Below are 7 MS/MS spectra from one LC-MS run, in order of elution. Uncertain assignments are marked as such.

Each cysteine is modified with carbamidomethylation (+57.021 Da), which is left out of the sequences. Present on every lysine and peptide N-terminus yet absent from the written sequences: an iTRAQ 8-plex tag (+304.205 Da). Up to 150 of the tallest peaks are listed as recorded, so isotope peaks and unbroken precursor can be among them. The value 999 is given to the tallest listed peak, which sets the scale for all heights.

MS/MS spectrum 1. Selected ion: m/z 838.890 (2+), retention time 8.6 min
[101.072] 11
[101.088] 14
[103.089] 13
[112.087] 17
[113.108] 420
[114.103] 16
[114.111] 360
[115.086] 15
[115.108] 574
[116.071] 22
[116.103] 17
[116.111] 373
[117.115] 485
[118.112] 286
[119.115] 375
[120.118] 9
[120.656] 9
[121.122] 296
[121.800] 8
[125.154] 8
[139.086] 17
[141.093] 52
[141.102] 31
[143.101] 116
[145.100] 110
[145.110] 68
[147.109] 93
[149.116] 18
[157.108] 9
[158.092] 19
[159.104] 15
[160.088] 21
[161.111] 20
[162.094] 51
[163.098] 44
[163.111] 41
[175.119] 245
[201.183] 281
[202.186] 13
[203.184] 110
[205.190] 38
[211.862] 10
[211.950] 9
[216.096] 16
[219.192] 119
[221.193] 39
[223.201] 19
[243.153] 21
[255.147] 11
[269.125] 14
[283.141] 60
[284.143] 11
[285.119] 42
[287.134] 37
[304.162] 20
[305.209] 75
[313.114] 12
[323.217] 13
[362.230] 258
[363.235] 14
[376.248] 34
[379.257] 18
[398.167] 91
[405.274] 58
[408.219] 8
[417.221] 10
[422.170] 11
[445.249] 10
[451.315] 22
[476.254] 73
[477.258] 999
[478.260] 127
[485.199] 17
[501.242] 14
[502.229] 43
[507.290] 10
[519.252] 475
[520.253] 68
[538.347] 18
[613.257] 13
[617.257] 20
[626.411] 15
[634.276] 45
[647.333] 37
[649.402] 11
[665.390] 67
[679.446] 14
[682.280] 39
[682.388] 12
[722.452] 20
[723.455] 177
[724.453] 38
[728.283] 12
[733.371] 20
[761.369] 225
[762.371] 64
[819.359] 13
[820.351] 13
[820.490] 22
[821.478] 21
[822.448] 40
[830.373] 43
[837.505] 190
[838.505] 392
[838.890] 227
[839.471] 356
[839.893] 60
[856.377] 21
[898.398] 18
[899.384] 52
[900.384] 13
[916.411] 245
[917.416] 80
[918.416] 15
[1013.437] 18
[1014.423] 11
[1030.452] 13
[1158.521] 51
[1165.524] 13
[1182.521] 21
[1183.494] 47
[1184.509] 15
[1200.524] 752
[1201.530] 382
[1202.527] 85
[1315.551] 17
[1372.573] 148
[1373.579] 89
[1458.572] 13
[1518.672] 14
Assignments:
175.12	y1 +R
304.16	y2 +E
519.25	y4 +SQ
634.28	y5 +D
819.36	y7 +GQ
916.41	y8 +P
1030.45	y9 +N
1200.52	y11 +P[+15.9949]G
1315.55	y12 +D
362.23	b1 +G
477.26	b2 +D
647.33	b4 +P[+15.9949]G
761.37	b5 +N
1158.52	b9
157.11	y1-18
158.09	y1-17
287.13	y2-17
501.24	y4-18
502.23	y4-17
617.26	y5-17
898.40	y8-18
899.38	y8-17
1013.44	y9-17
1182.52	y11-18
1183.49	y11-17
830.37	parent-17^2
838.89	parent^2
216.10	int SQ
269.13	int GNP
283.14	int PGQ
285.12	int P[+15.9949]GN
398.17	int PGQD
485.20	int PGQDS
613.26	int PGQDSQ
101.07	imm Q
112.09	imm R-17
113.11	tag reporter
114.10	tag reporter
114.11	tag reporter
115.11	tag reporter
116.10	tag reporter
116.11	tag reporter
117.12	tag reporter
118.11	tag reporter
119.12	tag reporter
120.12	tag reporter
121.12	tag reporter
284.14	int PGQ M+1
363.24	b1 M+1
478.26	b2 M+1
520.25	y4 M+1
762.37	b5 M+1
900.38	y8-17 M+1
917.42	y8 M+1
918.42	y8 M+2
1201.53	y11 M+1
1202.53	y11 M+2
Best candidate: GDP[+15.9949]GNPGQDSQER, 0.75; other, 0.25

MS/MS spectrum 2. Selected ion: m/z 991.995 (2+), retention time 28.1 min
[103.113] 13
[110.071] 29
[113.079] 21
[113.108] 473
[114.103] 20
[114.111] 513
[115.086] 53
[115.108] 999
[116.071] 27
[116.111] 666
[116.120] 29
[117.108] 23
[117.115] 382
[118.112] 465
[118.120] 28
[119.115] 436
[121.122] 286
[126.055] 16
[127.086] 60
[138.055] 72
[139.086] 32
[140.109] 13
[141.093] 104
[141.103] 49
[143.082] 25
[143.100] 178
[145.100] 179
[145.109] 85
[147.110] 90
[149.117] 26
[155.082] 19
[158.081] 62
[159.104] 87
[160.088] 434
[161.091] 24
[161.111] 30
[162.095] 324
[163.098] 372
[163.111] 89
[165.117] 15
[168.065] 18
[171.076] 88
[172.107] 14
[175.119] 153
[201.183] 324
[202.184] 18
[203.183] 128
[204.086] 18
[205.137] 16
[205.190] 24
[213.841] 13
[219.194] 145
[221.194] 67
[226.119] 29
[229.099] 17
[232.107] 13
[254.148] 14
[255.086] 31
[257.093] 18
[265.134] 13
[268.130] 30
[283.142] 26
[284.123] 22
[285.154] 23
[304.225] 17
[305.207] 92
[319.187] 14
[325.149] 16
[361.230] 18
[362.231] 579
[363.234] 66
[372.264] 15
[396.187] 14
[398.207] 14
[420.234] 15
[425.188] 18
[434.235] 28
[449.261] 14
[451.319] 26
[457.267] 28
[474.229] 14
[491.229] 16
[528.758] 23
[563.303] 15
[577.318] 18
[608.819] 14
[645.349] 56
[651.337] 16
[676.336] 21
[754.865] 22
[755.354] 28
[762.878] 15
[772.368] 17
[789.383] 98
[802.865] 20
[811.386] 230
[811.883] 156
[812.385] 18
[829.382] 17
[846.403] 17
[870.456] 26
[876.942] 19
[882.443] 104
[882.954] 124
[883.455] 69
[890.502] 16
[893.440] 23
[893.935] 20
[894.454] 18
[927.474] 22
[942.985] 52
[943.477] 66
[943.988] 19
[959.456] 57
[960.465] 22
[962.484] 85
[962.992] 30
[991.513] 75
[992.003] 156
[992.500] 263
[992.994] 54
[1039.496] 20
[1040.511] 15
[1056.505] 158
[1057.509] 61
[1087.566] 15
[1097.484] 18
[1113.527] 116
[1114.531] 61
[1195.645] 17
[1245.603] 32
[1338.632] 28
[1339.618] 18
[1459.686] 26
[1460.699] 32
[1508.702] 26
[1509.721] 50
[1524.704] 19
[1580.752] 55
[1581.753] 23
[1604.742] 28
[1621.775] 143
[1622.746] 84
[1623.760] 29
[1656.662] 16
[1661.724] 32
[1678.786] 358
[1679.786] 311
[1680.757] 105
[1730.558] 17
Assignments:
175.12	y1 +R
676.34	y6
789.38	y7 +P[+15.9949]
846.40	y8 +G
959.46	y9 +P[+15.9949]
1056.51	y10 +P
528.76	y10^2
1113.53	y11 +G
1338.63	y13 +PQ
1508.70	y15 +P[+15.9949]G
754.87	y15^2
1621.78	y16 +P[+15.9949]
811.39	y16^2
362.23	b1 +G
645.35	b4 +P[+15.9949]P[+15.9949]G
870.46	b6 +PQ
927.47	b7 +G
772.37	y7-17
829.38	y8-17
1039.50	y10-17
1604.74	y16-17
802.87	y16-17^2
457.27	b2-18
1459.69	b13-18
1460.70	b13-17
268.13	int P[+15.9949]GP
284.12	int P[+15.9949]P[+15.9949]G
325.15	int GPP[+15.9949]G
396.19	int P[+15.9949]GPQ
113.11	tag reporter
114.10	tag reporter
114.11	tag reporter
115.11	tag reporter
116.11	tag reporter
116.12	tag reporter
117.11	tag reporter
117.12	tag reporter
118.11	tag reporter
118.12	tag reporter
119.12	tag reporter
121.12	tag reporter
363.23	b1 M+1
811.88	y16^2 M+1
812.39	y16^2 M+2
960.47	y9 M+1
1057.51	y10 M+1
1114.53	y11 M+1
Best candidate: GP[+15.9949]P[+15.9949]GPQGPP[+15.9949]GP[+15.9949]P[+15.9949]GPSFR, 0.65; other, 0.35

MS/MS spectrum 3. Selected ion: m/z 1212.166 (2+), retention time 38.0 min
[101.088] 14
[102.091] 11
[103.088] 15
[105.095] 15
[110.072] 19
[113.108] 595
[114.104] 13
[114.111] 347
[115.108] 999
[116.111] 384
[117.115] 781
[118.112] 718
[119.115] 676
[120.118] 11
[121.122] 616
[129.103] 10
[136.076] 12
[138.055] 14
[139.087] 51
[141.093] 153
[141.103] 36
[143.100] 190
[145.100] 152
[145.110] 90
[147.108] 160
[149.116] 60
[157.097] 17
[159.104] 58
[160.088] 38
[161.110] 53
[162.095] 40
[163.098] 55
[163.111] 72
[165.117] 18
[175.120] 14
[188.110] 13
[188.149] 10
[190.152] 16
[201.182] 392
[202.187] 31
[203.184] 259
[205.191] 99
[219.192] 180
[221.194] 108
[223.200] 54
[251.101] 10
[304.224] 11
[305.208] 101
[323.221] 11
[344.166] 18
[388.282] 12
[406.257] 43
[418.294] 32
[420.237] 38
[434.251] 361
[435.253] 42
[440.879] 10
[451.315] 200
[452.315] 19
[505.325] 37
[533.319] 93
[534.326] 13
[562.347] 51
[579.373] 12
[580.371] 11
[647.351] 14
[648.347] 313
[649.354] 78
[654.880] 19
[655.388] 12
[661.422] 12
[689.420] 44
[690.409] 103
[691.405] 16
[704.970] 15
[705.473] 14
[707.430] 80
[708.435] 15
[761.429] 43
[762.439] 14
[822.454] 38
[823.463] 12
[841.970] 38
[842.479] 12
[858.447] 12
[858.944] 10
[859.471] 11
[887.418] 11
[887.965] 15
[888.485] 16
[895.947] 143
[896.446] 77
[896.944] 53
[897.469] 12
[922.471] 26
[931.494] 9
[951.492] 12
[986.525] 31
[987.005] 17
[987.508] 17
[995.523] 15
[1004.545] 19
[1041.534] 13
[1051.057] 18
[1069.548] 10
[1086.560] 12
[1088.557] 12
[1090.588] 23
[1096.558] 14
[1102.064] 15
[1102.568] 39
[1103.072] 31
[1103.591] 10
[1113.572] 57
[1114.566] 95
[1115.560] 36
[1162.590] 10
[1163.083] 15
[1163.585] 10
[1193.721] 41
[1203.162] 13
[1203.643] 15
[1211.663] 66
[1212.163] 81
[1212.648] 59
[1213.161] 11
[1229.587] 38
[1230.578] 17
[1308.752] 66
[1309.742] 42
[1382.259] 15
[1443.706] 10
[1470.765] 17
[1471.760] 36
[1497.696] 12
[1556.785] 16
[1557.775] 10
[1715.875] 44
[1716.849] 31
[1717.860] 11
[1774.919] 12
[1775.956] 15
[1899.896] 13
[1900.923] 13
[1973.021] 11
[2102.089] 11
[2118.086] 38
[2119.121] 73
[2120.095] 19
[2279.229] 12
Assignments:
451.32	y1 +K
579.37	y2 +Q
707.43	y3 +Q
822.45	y4 +D
951.49	y5 +E
1114.57	y6 +Y
1229.59	y7 +D
434.25	b1 +E
533.32	b2 +V
648.35	b3 +D
761.43	b4 +L
1193.72	b5 +K
1308.75	b6 +D
654.88	b6^2
1715.88	b9 +YED
858.45	b9^2
922.47	b10^2 +Q
562.35	y2-17
689.42	y3-18
690.41	y3-17
1096.56	y6-18
986.53	y11-17^2
406.26	a1
505.33	a2
1211.66	parent^2
136.08	imm Y
305.21	cleaved tag
113.11	tag reporter
114.10	tag reporter
114.11	tag reporter
115.11	tag reporter
116.11	tag reporter
117.12	tag reporter
118.11	tag reporter
119.12	tag reporter
120.12	tag reporter
121.12	tag reporter
435.25	b1 M+1
452.32	y1 M+1
534.33	b2 M+1
649.35	b3 M+1
655.39	b6^2 M+1
708.44	y3 M+1
762.44	b4 M+1
823.46	y4 M+1
858.94	b9^2 M+1
1115.56	y6 M+1
1212.16	parent^2 M+1
Best candidate: EVDLKDYEDQQK selected as M+1, 0.99
Formula: C85[13C]21H172N25[15N]3O35
Intensity explained: 65%

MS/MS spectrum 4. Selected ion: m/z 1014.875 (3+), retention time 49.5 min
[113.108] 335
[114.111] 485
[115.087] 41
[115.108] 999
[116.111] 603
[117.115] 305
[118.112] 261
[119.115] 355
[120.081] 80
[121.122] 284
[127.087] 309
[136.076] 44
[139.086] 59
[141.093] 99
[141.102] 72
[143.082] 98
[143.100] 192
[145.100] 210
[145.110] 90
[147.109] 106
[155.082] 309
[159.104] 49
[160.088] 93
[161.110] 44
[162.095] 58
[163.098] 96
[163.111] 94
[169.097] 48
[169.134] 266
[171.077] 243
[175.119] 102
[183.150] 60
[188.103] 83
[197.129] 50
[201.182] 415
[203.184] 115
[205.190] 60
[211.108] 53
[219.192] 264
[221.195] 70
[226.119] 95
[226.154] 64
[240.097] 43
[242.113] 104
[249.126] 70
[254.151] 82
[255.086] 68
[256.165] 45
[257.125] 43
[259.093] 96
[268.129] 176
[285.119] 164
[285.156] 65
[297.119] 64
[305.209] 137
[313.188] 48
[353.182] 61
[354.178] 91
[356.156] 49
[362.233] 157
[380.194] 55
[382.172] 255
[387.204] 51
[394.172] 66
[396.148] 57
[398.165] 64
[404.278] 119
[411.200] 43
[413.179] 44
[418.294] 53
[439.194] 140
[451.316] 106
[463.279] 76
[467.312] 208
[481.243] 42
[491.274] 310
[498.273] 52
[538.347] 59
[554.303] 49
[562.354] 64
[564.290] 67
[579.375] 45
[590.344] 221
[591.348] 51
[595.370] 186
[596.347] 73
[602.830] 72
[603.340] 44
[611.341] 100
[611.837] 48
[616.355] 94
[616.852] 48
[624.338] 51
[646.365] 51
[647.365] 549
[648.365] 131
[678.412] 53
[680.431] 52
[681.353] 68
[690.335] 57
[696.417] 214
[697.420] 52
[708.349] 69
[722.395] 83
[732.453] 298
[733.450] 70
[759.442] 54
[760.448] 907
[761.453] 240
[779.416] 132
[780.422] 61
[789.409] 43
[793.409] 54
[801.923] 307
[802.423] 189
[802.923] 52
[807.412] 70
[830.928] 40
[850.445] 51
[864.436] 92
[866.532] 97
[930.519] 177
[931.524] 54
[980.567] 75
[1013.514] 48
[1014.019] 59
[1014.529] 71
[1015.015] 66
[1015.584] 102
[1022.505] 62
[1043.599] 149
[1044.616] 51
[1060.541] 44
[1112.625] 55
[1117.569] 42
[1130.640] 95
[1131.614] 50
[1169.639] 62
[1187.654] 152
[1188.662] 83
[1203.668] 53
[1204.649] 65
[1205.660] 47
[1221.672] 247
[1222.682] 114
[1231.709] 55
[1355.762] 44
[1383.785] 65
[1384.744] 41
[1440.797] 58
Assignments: no assignments
Best candidate: unidentified

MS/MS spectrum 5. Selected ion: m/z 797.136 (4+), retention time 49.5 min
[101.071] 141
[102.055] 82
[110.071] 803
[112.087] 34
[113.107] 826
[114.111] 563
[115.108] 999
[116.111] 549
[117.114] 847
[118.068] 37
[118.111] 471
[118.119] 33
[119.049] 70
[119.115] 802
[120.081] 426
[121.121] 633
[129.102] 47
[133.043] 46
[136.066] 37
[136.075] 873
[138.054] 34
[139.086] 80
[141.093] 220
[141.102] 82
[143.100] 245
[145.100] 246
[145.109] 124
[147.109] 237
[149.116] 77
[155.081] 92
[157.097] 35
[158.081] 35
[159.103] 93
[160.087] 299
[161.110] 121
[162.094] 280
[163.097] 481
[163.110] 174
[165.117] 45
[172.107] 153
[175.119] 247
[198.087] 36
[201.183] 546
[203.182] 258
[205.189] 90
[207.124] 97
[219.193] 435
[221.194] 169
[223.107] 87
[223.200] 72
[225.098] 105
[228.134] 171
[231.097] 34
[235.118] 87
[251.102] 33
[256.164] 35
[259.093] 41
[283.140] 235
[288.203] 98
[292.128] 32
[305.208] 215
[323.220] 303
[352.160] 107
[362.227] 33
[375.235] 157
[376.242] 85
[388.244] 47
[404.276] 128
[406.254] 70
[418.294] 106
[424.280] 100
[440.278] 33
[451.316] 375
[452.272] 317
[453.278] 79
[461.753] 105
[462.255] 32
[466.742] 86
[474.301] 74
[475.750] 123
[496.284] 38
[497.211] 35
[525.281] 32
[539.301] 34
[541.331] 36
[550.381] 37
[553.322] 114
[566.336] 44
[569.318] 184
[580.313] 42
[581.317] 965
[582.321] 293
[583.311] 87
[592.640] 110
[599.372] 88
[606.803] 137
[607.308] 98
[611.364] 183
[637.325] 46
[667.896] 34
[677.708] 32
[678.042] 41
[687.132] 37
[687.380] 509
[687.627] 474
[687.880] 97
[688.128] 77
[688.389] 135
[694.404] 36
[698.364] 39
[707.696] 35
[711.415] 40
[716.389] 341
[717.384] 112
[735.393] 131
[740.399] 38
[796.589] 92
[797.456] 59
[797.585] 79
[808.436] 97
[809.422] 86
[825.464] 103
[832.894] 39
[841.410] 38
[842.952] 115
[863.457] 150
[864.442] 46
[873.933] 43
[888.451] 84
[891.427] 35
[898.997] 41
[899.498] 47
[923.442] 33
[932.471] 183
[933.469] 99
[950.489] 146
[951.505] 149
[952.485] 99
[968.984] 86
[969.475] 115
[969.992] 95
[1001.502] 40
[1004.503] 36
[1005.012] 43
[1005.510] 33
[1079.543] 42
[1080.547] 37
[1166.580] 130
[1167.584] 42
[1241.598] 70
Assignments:
175.12	y1 +R
288.20	y2 +L
375.24	y3 +S
474.30	y4 +V
611.36	y5 +H
740.40	y6 +E
452.27	b1 +F
581.32	b2 +E
735.39	b4 +PG
863.46	b5 +Q
950.49	b6 +S
1241.60	b9 +YAG
951.51	y8-64
606.80	y10-18^2
932.47	b6-18
1166.58	b8-18
968.98	b15-18^2
969.48	b15-17^2
424.28	a1
553.32	a2
228.13	int AGV
256.16	int GVV
283.14	int PGQ
292.13	int YAG
101.07	imm Q
102.06	imm E
110.07	imm H
112.09	imm R-17
136.08	imm Y
113.11	tag reporter
114.11	tag reporter
115.11	tag reporter
116.11	tag reporter
117.11	tag reporter
118.11	tag reporter
118.12	tag reporter
119.12	tag reporter
121.12	tag reporter
376.24	y3 M+1
453.28	b1 M+1
582.32	b2 M+1
607.31	y10-18^2 M+1
933.47	b6-18 M+1
1167.58	b8-18 M+1
Best candidate: FEPGQSYAGVVQYSHSQM[+15.9949]QEHVSLR selected as M+1, 0.50; FEPGQSYAGVVQYSHSQM[+15.9949]Q[+0.9840]EHVSLR, 0.15; FEPGQSYAGVVQ[+0.9840]YSHSQM[+15.9949]QEHVSLR, 0.15; FEPGQSYAGVVQYSHSQ[+0.9840]M[+15.9949]QEHVSLR, 0.15
The extra dalton could be deamidation or an isotope peak.

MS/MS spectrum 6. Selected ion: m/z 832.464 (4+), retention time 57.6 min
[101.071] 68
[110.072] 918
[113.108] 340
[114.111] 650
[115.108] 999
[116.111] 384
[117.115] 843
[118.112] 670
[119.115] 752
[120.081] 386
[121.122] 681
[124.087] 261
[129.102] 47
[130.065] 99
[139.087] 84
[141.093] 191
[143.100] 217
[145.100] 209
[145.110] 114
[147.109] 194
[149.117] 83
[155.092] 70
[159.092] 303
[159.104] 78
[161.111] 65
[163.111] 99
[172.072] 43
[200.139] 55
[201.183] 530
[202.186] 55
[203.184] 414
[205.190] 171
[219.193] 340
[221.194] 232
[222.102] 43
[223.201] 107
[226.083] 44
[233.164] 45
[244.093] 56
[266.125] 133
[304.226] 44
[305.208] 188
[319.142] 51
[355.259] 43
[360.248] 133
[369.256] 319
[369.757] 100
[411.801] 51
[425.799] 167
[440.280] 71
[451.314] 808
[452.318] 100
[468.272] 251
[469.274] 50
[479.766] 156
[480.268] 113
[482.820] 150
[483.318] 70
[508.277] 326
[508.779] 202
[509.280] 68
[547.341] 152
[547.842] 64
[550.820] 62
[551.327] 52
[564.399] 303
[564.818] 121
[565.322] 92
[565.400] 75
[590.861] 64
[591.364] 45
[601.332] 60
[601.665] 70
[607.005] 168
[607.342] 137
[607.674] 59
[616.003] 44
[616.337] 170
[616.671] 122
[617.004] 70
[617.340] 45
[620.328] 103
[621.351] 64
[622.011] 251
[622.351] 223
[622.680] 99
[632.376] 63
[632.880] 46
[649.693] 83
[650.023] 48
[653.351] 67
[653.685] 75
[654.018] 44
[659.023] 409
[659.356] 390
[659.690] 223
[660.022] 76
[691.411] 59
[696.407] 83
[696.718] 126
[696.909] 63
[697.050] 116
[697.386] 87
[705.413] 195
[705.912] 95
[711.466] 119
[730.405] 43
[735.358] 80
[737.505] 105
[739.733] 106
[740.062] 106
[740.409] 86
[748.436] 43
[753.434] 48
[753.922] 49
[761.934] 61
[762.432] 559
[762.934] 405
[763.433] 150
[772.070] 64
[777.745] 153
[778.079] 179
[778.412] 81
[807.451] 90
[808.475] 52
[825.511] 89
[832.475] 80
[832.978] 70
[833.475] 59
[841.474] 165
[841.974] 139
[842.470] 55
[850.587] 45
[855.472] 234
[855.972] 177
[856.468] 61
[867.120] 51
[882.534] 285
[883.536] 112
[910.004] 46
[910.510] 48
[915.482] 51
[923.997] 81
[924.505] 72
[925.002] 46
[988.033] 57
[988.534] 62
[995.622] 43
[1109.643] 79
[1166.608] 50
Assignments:
451.31	y1 +K
564.40	y2 +I
711.47	y3 +F
825.51	y4 +N
882.53	y5 +G
995.62	y6 +I
1109.64	y7 +N
737.51	b1 +K
369.26	b1^2
850.59	b2 +I
425.80	b2^2
482.82	b3^2 +N
547.34	b4^2 +E
590.86	b5^2 +S
705.41	b7^2 +TQ
762.43	b8^2 +N
855.47	b9^2 +W
924.00	b10^2 +H
616.34	b10^3
988.03	b11^2 +Q
659.02	b11^3
696.72	b12^3 +L
739.73	b13^3 +E
777.75	b14^3 +N
808.48	y4-17
632.38	b6-18^2
696.41	b7-18^2
753.43	b8-18^2
753.92	b8-17^2
915.48	b10-17^2
172.07	int GN
226.08	int NE-18
244.09	int NE
266.13	int HQ
319.14	int GNF
101.07	imm Q
110.07	imm H
159.09	imm W
113.11	tag reporter
114.11	tag reporter
115.11	tag reporter
116.11	tag reporter
117.12	tag reporter
118.11	tag reporter
119.12	tag reporter
121.12	tag reporter
369.76	b1^2 M+1
452.32	y1 M+1
483.32	b3^2 M+1
547.84	b4^2 M+1
565.40	y2 M+1
591.36	b5^2 M+1
616.67	b10^3 M+1
617.00	b10^3 M+2
617.34	b10^3 M+3
632.88	b6-18^2 M+1
659.36	b11^3 M+1
659.69	b11^3 M+2
660.02	b11^3 M+3
696.91	b7-18^2 M+1
697.05	b12^3 M+1
697.39	b12^3 M+2
705.91	b7^2 M+1
740.06	b13^3 M+1
762.93	b8^2 M+1
763.43	b8^2 M+2
778.08	b14^3 M+1
778.41	b14^3 M+2
855.97	b9^2 M+1
856.47	b9^2 M+2
883.54	y5 M+1
924.51	b10^2 M+1
925.00	b10^2 M+2
988.53	b11^2 M+1
Best candidate: KINESTQNWHQLENIGNFIK selected as M+1, 0.85; KINESTQNWHQLEN[+0.9840]IGNFIK, 0.10
The extra dalton could be deamidation or an isotope peak.
Formula: C128[13C]21H237N40[15N]3O42
Intensity explained: 63%

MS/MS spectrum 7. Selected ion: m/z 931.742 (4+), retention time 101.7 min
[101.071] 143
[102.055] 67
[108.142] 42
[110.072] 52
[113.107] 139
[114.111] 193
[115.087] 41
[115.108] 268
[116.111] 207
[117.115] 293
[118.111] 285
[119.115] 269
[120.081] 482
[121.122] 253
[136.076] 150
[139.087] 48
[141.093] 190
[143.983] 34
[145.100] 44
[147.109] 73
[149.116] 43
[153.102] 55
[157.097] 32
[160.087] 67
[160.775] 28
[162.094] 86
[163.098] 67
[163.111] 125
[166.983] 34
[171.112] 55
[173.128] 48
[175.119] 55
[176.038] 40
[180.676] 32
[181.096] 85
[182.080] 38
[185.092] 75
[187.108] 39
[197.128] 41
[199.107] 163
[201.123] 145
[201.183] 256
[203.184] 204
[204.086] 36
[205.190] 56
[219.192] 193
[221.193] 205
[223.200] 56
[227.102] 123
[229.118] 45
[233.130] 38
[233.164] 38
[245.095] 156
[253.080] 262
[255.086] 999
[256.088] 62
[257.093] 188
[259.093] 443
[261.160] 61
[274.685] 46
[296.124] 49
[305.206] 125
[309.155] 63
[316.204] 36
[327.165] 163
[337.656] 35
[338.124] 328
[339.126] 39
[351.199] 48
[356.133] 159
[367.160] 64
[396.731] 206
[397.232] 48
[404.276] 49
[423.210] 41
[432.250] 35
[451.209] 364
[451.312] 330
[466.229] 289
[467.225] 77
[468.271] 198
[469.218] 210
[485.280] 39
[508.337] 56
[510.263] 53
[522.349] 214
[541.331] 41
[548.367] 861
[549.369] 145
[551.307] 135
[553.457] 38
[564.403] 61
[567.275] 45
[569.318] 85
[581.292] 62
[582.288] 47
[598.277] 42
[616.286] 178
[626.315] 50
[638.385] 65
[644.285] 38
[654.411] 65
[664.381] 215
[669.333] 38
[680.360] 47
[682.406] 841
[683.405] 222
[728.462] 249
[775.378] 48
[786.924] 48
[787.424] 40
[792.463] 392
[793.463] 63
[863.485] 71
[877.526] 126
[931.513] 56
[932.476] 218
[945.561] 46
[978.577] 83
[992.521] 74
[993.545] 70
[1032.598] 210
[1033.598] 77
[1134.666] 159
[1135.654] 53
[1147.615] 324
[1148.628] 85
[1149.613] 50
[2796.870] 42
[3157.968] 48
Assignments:
451.31	y1 +K
548.37	y2 +P
274.69	y2^2
792.46	y4 +PM[+15.9949]
396.73	y4^2
863.49	y5 +A
432.25	y5^2
992.52	y6 +E
468.27	b1 +Y
569.32	b2 +T
682.41	b3 +L
1032.60	b7
1147.62	b8 +D
551.31	b2-18
664.38	b3-18
541.33	a2
654.41	a3
309.16	int PTQ-18
327.17	int PTQ
351.20	int PPGV
567.28	int PGVDPT
101.07	imm Q
102.06	imm E
136.08	imm Y
113.11	tag reporter
114.11	tag reporter
115.11	tag reporter
116.11	tag reporter
117.12	tag reporter
118.11	tag reporter
119.12	tag reporter
121.12	tag reporter
397.23	y4^2 M+1
549.37	y2 M+1
683.41	b3 M+1
793.46	y4 M+1
1033.60	b7 M+1
1148.63	b8 M+1
Best candidate: YTLPPGVDPTQVSSSLSPEGTLTVEAPM[+15.9949]PK selected as M+1, 0.65; YTLPPGVDPTQVSSSLSPEGTLTVEAP[+15.9949]MPK selected as M+1, 0.20
These differ only in where the modification sits.

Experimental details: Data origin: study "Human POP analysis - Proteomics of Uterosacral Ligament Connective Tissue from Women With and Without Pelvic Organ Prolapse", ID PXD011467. Organism(s): Homo sapiens. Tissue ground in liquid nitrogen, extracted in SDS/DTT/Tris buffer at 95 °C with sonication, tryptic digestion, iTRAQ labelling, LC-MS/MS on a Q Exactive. Conditions of this sample: material: uterosacral ligament connective tissue. enzyme=trypsin. Instrument | Q Exactive.